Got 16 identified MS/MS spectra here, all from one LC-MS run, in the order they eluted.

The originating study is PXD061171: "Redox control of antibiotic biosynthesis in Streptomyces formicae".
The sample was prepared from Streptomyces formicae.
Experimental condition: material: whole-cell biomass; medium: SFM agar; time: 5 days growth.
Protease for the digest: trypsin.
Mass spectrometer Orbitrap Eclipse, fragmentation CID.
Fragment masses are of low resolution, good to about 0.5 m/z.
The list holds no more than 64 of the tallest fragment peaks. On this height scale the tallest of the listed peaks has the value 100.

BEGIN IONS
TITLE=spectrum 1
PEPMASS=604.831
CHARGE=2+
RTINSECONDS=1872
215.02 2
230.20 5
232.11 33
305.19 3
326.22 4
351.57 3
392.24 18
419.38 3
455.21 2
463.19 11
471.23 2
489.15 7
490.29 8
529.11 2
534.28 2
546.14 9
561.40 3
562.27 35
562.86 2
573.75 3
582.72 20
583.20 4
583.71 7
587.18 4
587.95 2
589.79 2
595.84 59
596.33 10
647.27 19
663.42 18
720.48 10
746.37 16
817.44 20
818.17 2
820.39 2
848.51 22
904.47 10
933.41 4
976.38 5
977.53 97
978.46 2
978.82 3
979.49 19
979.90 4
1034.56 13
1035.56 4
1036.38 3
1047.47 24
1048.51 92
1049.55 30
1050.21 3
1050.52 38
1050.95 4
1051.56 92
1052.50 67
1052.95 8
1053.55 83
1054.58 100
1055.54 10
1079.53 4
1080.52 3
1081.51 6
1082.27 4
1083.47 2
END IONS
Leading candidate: (+304.21)-SAVTGQEGR
How sure: 99%
Lower-ranked matches: n/a
Matched peaks:
215.02: y2-NH3
232.11: y2
392.24: b1
463.19: b2
471.23: y4-H2O
489.15: y4
534.28: a3
546.14: y5
562.27: b3
595.84: prec-H2O 2+
647.27: y6
663.42: b4
720.48: b5
746.37: y7
817.44: y8
848.51: b6
977.53: b7
978.46: b7 13C
1034.56: b8
1035.56: b8 13C

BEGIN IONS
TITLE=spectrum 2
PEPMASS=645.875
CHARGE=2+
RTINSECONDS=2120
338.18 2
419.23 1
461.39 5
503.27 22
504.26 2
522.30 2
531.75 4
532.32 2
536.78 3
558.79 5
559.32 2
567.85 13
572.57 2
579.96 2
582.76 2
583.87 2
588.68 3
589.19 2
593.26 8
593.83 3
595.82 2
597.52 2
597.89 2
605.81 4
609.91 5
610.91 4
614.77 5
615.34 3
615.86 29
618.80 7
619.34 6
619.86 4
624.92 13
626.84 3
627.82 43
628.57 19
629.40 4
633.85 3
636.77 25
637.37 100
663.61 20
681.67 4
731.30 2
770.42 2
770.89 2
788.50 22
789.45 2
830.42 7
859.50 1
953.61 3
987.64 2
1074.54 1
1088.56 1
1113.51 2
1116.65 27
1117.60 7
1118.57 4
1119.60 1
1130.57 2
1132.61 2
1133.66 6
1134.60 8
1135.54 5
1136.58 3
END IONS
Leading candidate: (+304.21)-RVVEAAGER
How sure: 98%
Lower-ranked matches: n/a
Matched peaks:
461.39: b1
503.27: y5
504.26: y5 13C
615.34: y6-NH3
637.37: prec-H2O 2+
731.30: y7
788.50: b4
789.45: b4 13C
830.42: y8
859.50: b5
987.64: b7
1116.65: b8
1117.60: b8 13C

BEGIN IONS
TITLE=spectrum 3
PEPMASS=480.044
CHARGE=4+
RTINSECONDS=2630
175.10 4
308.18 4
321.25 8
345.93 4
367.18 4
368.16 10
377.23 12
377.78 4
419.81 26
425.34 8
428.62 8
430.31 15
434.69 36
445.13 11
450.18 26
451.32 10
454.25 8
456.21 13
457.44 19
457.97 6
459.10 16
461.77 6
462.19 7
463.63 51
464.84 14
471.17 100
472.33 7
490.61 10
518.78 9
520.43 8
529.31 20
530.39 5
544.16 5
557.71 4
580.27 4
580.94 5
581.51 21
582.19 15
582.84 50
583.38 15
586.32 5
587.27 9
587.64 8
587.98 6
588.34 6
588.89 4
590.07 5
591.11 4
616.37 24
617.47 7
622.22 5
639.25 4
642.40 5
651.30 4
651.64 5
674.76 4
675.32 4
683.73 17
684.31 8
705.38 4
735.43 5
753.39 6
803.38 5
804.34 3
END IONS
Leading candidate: (+304.21)-TK(+304.21)PTQHSVAALR
How sure: 99%
Lower-ranked matches: n/a
Matched peaks:
175.10: y1
377.23: y7 2+
419.81: b2 2+
430.31: y4
434.69: b6 3+
463.63: b7 3+
518.78: b4 2+
520.43: b9 3+
529.31: y5
530.39: y5 13C
582.84: b5 2+
616.37: y6
617.47: y6 13C
753.39: y7

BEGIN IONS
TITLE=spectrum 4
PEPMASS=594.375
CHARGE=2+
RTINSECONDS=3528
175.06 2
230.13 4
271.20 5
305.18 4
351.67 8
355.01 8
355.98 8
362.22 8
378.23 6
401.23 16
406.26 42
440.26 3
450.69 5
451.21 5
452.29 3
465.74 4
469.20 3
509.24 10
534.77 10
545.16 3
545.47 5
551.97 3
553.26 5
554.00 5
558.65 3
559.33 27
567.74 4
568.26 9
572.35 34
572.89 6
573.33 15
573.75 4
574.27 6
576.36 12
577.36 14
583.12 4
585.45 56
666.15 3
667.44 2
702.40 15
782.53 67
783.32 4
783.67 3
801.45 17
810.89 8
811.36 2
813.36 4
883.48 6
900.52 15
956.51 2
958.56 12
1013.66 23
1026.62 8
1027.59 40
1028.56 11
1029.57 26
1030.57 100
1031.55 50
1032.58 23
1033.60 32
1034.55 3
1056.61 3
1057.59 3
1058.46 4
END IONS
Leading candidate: (+304.21)-TPAQVVLR
How sure: 99%
Lower-ranked matches: n/a
Matched peaks:
175.06: y1
271.20: y2-NH3
378.23: a1
406.26: b1
585.45: prec-H2O 2+
667.44: y6-H2O
702.40: b4
782.53: y7
801.45: b5
883.48: b6-NH3
900.52: b6
1013.66: b7

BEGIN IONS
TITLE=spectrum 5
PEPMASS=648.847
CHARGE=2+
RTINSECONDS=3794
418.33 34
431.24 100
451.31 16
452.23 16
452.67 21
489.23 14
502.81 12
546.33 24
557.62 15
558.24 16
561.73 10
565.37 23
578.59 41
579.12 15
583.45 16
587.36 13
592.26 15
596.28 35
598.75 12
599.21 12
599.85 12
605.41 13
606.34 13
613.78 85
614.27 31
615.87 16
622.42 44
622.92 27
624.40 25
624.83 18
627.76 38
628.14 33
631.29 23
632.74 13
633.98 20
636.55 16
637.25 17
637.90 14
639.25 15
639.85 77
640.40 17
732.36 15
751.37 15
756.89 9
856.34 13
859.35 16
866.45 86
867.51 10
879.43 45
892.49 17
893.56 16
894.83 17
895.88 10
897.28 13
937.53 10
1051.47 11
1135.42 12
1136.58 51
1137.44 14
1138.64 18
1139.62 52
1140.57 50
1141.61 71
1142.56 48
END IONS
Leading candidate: (+304.21)-LFGEDANAR
How sure: 99%
Lower-ranked matches: n/a
Matched peaks:
418.33: b1
431.24: y4
546.33: y5
565.37: b2
622.42: b3
639.85: prec-H2O 2+
732.36: y7
751.37: b4
866.45: b5
867.51: b5 13C
879.43: y8
937.53: b6
1051.47: b7

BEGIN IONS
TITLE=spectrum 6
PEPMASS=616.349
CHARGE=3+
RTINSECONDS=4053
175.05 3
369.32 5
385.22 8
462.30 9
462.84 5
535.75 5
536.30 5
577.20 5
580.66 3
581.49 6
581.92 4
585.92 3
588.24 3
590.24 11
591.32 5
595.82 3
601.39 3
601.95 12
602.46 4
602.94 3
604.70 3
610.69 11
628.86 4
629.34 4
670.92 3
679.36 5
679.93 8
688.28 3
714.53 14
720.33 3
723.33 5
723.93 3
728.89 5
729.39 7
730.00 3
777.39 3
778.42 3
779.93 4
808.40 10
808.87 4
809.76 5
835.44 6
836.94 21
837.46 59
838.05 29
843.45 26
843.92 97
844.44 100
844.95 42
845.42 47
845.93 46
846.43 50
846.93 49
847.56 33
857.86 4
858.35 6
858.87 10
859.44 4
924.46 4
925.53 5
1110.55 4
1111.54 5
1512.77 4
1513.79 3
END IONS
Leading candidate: (+304.21)-K(+304.21)GEFWTVTDR
How sure: 90%
Lower-ranked matches: n/a
Matched peaks:
175.05: y1
369.32: b1 2+
462.30: b3 2+
610.69: prec-H2O 3+
628.86: b5 2+
679.36: b6 2+
728.89: b7 2+
777.39: y6
837.46: b9 2+
924.46: y7
1110.55: y9

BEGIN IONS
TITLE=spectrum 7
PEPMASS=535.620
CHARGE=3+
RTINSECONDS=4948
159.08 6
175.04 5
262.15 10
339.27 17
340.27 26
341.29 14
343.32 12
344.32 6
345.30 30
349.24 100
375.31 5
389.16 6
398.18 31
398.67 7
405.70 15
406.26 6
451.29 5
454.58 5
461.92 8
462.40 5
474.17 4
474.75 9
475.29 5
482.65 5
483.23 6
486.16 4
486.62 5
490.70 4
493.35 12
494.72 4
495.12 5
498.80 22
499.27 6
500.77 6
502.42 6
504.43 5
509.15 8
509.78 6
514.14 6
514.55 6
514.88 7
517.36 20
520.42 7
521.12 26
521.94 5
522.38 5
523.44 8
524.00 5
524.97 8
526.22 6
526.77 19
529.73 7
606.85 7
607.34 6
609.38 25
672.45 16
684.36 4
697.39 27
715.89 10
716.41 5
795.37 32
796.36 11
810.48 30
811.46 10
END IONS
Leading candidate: (+304.21)-AYTGIWSM(+15.99)LSR
How sure: 99%
Lower-ranked matches: n/a
Matched peaks:
159.08: immonium W
175.04: y1
262.15: y2
349.24: b4 2+
375.31: y3
398.18: y6 2+
405.70: b5 2+
483.23: y8 2+
498.80: b6 2+
609.38: y5
672.45: b9 2+
697.39: b4
715.89: b10 2+
795.37: y6
796.36: y6 13C
810.48: b5
811.46: b5 13C

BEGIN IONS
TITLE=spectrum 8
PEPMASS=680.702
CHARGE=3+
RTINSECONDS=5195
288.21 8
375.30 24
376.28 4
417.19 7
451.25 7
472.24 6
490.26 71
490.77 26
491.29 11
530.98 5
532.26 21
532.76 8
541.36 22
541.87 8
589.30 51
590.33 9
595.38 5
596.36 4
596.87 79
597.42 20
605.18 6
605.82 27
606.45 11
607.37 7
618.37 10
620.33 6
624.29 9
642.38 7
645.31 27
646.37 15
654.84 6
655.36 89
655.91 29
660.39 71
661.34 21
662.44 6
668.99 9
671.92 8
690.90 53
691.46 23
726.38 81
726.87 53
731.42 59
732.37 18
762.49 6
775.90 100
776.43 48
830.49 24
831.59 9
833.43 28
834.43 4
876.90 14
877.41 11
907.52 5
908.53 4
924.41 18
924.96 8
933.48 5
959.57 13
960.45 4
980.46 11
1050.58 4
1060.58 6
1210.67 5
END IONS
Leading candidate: (+304.21)-ALESGAFTEVAAVDSLR
How sure: 99%
Lower-ranked matches: n/a
Matched peaks:
288.21: y2
375.30: y3
376.28: b1
472.24: y4-H2O
490.26: y4
490.77: b7 2+
530.98: y10 2+
532.26: b8-H2O 2+
541.36: b8 2+
589.30: y5
590.33: y5 13C
595.38: y11-H2O 2+
596.87: b9-H2O 2+
605.82: b9 2+
618.37: b3
642.38: y6-H2O
655.36: b10 2+
660.39: y6
661.34: y6 13C
690.90: b11 2+
726.38: b12 2+
731.42: y7
732.37: y7 13C
762.49: b5
775.90: b13 2+
830.49: y8
831.59: y8 13C
833.43: b6 or b14 2+
876.90: b15 2+
924.41: b16-H2O 2+
933.48: b16 2+
959.57: y9
960.45: y9 13C
980.46: b7
1060.58: y10
1210.67: b9

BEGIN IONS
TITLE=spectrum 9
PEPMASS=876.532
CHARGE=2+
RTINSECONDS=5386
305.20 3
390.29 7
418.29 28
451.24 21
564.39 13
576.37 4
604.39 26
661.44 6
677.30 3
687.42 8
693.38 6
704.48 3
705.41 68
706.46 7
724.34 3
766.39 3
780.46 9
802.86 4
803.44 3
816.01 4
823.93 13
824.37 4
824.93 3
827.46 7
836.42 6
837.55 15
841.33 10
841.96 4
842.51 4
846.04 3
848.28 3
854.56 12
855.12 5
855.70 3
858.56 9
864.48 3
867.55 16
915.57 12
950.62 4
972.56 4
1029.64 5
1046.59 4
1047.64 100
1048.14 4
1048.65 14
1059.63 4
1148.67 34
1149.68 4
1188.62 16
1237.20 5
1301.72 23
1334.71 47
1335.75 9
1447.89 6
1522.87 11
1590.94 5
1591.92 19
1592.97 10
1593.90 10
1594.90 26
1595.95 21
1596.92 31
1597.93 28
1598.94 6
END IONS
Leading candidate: (+304.21)-LWTPLGSEIK(+304.21)
How sure: 99%
Lower-ranked matches: n/a
Matched peaks:
390.29: a1
418.29: b1
451.24: y1
564.39: y2
576.37: a2
604.39: b2
677.30: a3
687.42: b3-H2O
693.38: y3
705.41: b3
706.46: b3 13C
780.46: y4
837.55: y5
867.55: prec-H2O 2+
915.57: b5
950.62: y6
972.56: b6
1029.64: y7-H2O
1047.64: y7
1059.63: b7
1148.67: y8
1149.68: y8 13C
1188.62: b8
1301.72: b9
1334.71: y9
1335.75: y9 13C

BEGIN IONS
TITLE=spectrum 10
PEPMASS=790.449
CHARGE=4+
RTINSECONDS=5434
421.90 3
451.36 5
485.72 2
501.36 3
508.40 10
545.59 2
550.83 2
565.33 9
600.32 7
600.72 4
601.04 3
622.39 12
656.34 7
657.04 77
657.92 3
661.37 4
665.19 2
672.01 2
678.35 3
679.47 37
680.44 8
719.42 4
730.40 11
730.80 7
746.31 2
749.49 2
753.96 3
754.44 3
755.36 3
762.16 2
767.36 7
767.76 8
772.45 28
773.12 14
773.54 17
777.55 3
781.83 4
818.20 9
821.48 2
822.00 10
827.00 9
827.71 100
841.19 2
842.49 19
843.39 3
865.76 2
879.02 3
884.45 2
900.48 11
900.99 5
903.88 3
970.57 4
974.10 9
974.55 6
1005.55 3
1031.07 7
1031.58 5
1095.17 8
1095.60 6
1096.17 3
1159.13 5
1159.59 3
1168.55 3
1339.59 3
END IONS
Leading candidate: (+304.21)-K(+304.21)TYVVIPGSVFFNQQYGGGGK(+304.21)
How sure: 99%
Lower-ranked matches: n/a
Matched peaks:
451.36: y1
501.36: b3 2+
508.40: y2
550.83: b4 2+
565.33: y3
622.39: y4
657.04: b6 2+
661.37: y5-H2O
679.47: y5
753.96: y11 2+
777.55: b9 2+
818.20: b10-H2O 2+
827.00: b10 2+
842.49: y6
843.39: y6 13C
900.48: b11 2+
970.57: y7
974.10: b12 2+
1095.17: b14 2+

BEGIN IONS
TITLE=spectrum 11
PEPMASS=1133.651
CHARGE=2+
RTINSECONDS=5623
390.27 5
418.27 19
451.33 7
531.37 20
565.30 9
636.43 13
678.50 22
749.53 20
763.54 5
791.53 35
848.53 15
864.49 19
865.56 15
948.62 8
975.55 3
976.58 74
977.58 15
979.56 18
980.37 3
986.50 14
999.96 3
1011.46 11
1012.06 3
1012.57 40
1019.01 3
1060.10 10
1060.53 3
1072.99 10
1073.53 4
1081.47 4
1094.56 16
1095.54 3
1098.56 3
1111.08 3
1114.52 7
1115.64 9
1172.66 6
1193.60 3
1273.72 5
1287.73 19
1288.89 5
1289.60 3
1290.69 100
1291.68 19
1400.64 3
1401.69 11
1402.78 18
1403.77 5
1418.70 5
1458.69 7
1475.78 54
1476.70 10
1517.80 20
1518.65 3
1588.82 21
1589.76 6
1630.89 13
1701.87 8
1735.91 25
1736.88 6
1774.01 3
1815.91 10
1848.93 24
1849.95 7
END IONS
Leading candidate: (+304.21)-IIFLGQPVDDDIANK(+304.21)
How sure: 99%
Lower-ranked matches: n/a
Matched peaks:
390.27: a1
418.27: b1
451.33: y1
531.37: b2
565.30: y2
636.43: y3
678.50: b3
749.53: y4
763.54: a4
791.53: b4
848.53: b5
864.49: y5
948.62: a6
976.58: b6
977.58: b6 13C
979.56: y6
980.37: y6 13C
1073.53: b7
1094.56: y7
1095.54: y7 13C
1172.66: b8
1193.60: y8
1273.72: y9-NH3
1287.73: b9
1288.89: b9 13C
1290.69: y9
1291.68: y9 13C
1400.64: y10-H2O
1401.69: y10-NH3
1402.78: b10
1403.77: b10 13C
1418.70: y10
1458.69: y11-NH3
1475.78: y11
1476.70: y11 13C
1517.80: b11
1518.65: b11 13C
1588.82: y12
1589.76: y12 13C
1630.89: b12
1701.87: b13
1735.91: y13
1736.88: y13 13C
1815.91: b14
1848.93: y14
1849.95: y14 13C

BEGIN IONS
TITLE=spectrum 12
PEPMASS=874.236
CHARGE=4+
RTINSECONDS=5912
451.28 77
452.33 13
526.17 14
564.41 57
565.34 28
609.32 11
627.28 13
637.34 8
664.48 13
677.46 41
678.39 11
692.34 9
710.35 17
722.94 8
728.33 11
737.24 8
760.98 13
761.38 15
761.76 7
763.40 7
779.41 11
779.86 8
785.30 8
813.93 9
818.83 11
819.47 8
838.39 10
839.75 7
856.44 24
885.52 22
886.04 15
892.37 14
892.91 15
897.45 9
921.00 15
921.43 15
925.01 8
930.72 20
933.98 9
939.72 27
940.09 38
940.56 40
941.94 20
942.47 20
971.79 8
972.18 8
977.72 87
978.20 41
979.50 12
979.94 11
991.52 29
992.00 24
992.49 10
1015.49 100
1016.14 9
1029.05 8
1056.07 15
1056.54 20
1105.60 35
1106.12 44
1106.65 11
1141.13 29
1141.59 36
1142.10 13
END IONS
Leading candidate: (+304.21)-VGLDAEDK(+304.21)EAFVVEVASNDGYLLK(+304.21)
How sure: 90%
Lower-ranked matches: n/a
Matched peaks:
451.28: y1
452.33: y1 13C
564.41: y2
565.34: y2 13C
677.46: y3
678.39: y3 13C
897.45: y5
941.94: b12 2+
991.52: b13 2+
1056.07: b14 2+
1105.60: b15 2+
1141.59: b16 2+

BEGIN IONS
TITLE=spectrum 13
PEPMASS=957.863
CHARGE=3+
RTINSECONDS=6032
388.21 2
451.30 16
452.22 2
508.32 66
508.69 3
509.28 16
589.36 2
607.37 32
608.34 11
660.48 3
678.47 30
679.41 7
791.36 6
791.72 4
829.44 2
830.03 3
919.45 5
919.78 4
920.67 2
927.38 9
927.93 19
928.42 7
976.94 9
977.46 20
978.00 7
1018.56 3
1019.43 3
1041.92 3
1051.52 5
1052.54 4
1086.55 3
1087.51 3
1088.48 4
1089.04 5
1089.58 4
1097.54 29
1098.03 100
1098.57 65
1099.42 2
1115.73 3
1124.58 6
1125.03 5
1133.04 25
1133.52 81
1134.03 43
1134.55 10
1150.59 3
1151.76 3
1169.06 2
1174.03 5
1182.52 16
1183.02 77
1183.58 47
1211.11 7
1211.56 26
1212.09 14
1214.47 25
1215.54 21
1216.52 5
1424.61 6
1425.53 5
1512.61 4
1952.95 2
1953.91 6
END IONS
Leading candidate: (+304.21)-WTYDSEQPLSTQLVQLAVGK(+304.21)
How sure: 99%
Lower-ranked matches: n/a
Matched peaks:
451.30: y1
452.22: y1 13C
508.32: y2
589.36: y3-H2O
607.37: y3
608.34: y3 13C
660.48: y4-H2O
678.47: y4
679.41: y4 13C
791.36: y5
829.44: y13 2+
927.93: b13 2+
977.46: b14 2+
1018.56: y7
1086.55: b6
1088.48: b16-H2O 2+
1098.03: b16 2+
1133.52: b17 2+
1183.02: b18 2+
1211.56: b19 2+
1214.47: b7
1215.54: b7 13C
1424.61: b9
1425.53: b9 13C
1952.95: b14

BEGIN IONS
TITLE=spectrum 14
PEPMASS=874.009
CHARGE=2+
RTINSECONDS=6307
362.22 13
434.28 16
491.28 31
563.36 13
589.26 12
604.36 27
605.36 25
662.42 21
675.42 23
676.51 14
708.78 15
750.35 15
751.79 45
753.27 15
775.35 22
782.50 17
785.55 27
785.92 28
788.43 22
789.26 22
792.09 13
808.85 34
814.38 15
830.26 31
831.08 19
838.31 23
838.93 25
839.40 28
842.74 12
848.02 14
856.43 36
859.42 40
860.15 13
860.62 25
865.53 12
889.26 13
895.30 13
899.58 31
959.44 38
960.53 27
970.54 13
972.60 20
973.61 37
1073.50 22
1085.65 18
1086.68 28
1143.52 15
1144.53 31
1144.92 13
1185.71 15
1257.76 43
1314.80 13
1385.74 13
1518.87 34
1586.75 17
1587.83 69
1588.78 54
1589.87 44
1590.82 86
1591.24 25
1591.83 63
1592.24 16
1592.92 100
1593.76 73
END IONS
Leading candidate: (+304.21)-GELALAILVEQMR
How sure: 90%
Lower-ranked matches: n/a
Matched peaks:
362.22: b1
434.28: y3
491.28: b2
563.36: y4
604.36: b3
662.42: y5
675.42: b4
775.35: y6
788.43: b5
859.42: b6
959.44: y8
960.53: y8 13C
972.60: b7
1085.65: b8
1143.52: y10
1385.74: y12

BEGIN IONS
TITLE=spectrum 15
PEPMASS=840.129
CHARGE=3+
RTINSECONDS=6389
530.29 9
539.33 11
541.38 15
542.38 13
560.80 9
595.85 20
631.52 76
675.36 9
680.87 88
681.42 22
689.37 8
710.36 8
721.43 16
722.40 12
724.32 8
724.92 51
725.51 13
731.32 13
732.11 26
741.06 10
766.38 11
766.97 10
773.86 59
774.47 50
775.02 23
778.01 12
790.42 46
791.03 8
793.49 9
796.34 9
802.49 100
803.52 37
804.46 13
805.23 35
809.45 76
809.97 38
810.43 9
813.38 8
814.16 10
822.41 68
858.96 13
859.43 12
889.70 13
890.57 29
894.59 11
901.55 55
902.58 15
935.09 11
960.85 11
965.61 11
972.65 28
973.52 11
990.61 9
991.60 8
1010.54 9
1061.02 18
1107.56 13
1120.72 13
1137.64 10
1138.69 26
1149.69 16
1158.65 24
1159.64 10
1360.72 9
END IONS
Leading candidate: (+304.21)-GGQSGTVADIAVWAVPFGLVGGR
How sure: 90%
Lower-ranked matches: n/a
Matched peaks:
530.29: b3-NH3
541.38: y6-NH3
631.52: b11 2+
680.87: b12 2+
721.43: y14 2+
773.86: b13 2+
802.49: y8
803.52: y8 13C
809.45: b14 2+
858.96: b15 2+
901.55: y9
902.58: y9 13C
972.65: y10
973.52: y10 13C
1158.65: y11
1159.64: y11 13C
1360.72: b12

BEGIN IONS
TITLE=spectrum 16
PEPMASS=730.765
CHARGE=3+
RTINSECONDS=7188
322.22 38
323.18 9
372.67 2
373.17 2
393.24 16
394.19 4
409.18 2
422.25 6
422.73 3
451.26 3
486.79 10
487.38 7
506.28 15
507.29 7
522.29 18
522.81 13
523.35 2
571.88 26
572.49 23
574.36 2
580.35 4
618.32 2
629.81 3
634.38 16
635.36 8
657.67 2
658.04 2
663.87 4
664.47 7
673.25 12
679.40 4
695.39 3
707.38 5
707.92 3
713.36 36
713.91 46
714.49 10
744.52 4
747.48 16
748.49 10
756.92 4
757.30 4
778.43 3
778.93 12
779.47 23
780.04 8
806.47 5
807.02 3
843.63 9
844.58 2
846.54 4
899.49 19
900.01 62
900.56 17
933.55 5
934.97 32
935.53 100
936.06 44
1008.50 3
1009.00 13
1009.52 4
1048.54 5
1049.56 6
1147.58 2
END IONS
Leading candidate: (+304.21)-AVVVAVEAVDSVLQLAFR
How sure: 99%
Lower-ranked matches: n/a
Matched peaks:
322.22: y2
393.24: y3
394.19: y3 13C
486.79: b7 2+
506.28: y4
507.29: y4 13C
522.29: b8 2+
571.88: b9 2+
574.36: b3
634.38: y5
635.36: y5 13C
663.87: b11-H2O 2+
673.25: b11 2+
713.91: b12-H2O 2+
744.52: b5
747.48: y6
778.93: b13 2+
843.63: b6
844.58: b6 13C
846.54: y7
900.01: b15 2+
933.55: y8
935.53: b16 2+
1009.00: b17 2+
1048.54: y9
1147.58: y10